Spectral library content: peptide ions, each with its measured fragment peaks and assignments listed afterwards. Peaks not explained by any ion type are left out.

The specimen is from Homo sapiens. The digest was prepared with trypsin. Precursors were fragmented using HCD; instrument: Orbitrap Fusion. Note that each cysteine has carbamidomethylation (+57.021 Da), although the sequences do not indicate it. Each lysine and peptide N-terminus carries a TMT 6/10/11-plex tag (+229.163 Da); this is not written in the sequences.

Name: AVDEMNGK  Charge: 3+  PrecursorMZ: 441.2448
mz 515.302 intens 100 "b3"
mz 644.345 intens 70 "b4"
mz 433.296 intens 52 "y2"
mz 530.314 intens 39 "y3-NH3"
mz 547.340 intens 39 "y3"
mz 230.170 intens 37 "cleaved tag"
mz 616.349 intens 26 "a4"
mz 301.207 intens 24 "b1"
mz 376.275 intens 22 "y1"
mz 400.275 intens 20 "b2"
mz 273.212 intens 9 "a1"
mz 372.280 intens 8 "a2"
mz 626.332 intens 6 "b4-H2O"
mz 661.356 intens 6 "y4-NH3"
mz 775.387 intens 5 "b5"
mz 747.388 intens 3 "a5"
mz 678.377 intens 2 "y4"
mz 245.079 intens 2 "internal-DE"
mz 217.083 intens 1 "internal-DE-CO"
Match probability: 0.99

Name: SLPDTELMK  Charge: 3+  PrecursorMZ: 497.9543
mz 507.315 intens 100 "y2"
mz 376.275 intens 87 "y1"
mz 430.285 intens 80 "b2"
mz 642.364 intens 58 "b4"
mz 872.454 intens 37 "b6"
mz 230.170 intens 32 "cleaved tag"
mz 620.398 intens 31 "y3"
mz 317.201 intens 24 "b1"
mz 743.412 intens 22 "b5"
mz 725.401 intens 22 "b5-H2O"
mz 402.291 intens 15 "a2"
mz 844.463 intens 14 "a6"
mz 296.122 intens 13 "internal-PDT-H2O"
mz 213.086 intens 10 "internal-PD"
mz 854.444 intens 7 "b6-H2O"
mz 231.098 intens 6 "internal-TE"
mz 412.275 intens 5 "b2-H2O"
mz 203.103 intens 4 "internal-TE-CO"
mz 289.207 intens 4 "a1"
mz 749.440 intens 3 "y4"
mz 185.091 intens 3 "internal-PD-CO"
mz 731.431 intens 2 "y4-H2O"
mz 314.135 intens 2 "internal-PDT"
Match probability: 0.99